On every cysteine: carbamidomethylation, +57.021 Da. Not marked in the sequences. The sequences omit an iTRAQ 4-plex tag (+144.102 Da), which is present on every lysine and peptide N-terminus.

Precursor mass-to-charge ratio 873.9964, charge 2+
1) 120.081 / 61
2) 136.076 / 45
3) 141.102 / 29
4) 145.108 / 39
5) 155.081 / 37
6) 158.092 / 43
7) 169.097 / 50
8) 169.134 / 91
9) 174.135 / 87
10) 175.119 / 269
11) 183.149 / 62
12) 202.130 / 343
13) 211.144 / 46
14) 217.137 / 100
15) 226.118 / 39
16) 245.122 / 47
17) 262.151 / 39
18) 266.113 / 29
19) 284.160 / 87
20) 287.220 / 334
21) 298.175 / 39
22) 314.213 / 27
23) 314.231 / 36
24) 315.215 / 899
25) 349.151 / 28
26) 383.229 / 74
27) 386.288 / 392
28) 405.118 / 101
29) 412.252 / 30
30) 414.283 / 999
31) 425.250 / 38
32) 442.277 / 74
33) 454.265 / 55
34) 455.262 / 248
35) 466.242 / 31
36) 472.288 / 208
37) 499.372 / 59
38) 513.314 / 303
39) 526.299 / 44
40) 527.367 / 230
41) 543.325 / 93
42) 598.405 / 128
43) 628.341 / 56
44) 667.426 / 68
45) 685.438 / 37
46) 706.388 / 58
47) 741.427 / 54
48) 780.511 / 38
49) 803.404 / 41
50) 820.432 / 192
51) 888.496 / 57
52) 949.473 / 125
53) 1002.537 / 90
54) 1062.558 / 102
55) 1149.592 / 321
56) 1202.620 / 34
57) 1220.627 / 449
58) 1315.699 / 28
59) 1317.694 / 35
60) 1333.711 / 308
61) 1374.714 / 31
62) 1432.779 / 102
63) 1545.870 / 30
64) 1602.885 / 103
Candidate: GLVIASLENYAPLSR [0.99]
PTMs: only the fixed ones
Calculated monoisotopic mass: 1745.9798 Da
Error: -0.9 ppm
Explained intensity: 80%
Backbone bonds with an ion: 13 of 14
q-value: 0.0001
Neutral mass: 1745.978 Da
Termini: one end was not made by the enzyme
Order not shown by the fragments: P12-L13
Explained peaks:
1) 120.081 / 61 (unknown)
2) 136.076 / 45 (imm. Y)
3) 141.102 / 29 (int AP-CO)
4) 145.108 / 39 (cleaved tag)
5) 155.081 / 37 (unknown)
6) 158.092 / 43 (y1-NH3)
7) 169.097 / 50 (int AP)
8) 169.134 / 91 (unknown)
9) 174.135 / 87 (a1)
10) 175.119 / 269 (y1)
11) 183.149 / 62 (int PL-CO)
12) 202.130 / 343 (b1)
13) 211.144 / 46 (int PL)
14) 217.137 / 100 (unknown)
15) 226.118 / 39 (unknown)
16) 245.122 / 47 (y2-NH3)
17) 262.151 / 39 (y2)
18) 266.113 / 29 (unknown)
19) 284.160 / 87 (unknown)
20) 287.220 / 334 (a2)
21) 298.175 / 39 (int PLS)
22) 314.213 / 27 (unknown)
23) 314.231 / 36 (unknown)
24) 315.215 / 899 (b2)
25) 349.151 / 28 (int NYA)
26) 383.229 / 74 (unknown)
27) 386.288 / 392 (a3)
28) 405.118 / 101 (unknown)
29) 412.252 / 30 (unknown)
30) 414.283 / 999 (b3)
31) 425.250 / 38 (unknown)
32) 442.277 / 74 (unknown)
33) 454.265 / 55 (unknown)
34) 455.262 / 248 (y4-NH3)
35) 466.242 / 31 (unknown)
36) 472.288 / 208 (y4)
37) 499.372 / 59 (a4)
38) 513.314 / 303 (unknown)
39) 526.299 / 44 (y5-NH3)
40) 527.367 / 230 (b4)
41) 543.325 / 93 (y5)
42) 598.405 / 128 (b5)
43) 628.341 / 56 (unknown)
44) 667.426 / 68 (b6-H2O)
45) 685.438 / 37 (b6)
46) 706.388 / 58 (y6)
47) 741.427 / 54 (unknown)
48) 780.511 / 38 (b7-H2O)
49) 803.404 / 41 (y7-NH3)
50) 820.432 / 192 (y7)
51) 888.496 / 57 (unknown)
52) 949.473 / 125 (y8)
53) 1002.537 / 90 (unknown)
54) 1062.558 / 102 (y9)
55) 1149.592 / 321 (y10)
56) 1202.620 / 34 (y11-H2O)
57) 1220.627 / 449 (y11)
58) 1315.699 / 28 (y12-H2O)
59) 1317.694 / 35 (unknown)
60) 1333.711 / 308 (y12)
61) 1374.714 / 31 (unknown)
62) 1432.779 / 102 (y13)
63) 1545.870 / 30 (y14)
64) 1602.885 / 103 (unknown)

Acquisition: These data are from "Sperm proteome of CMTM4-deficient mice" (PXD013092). The sample under study is from Mus musculus. Recorded for this sample: material: sperm; itraq mix: Cmtm4 knockout and wild type. Digest: trypsin. Source instrument: Q Exactive.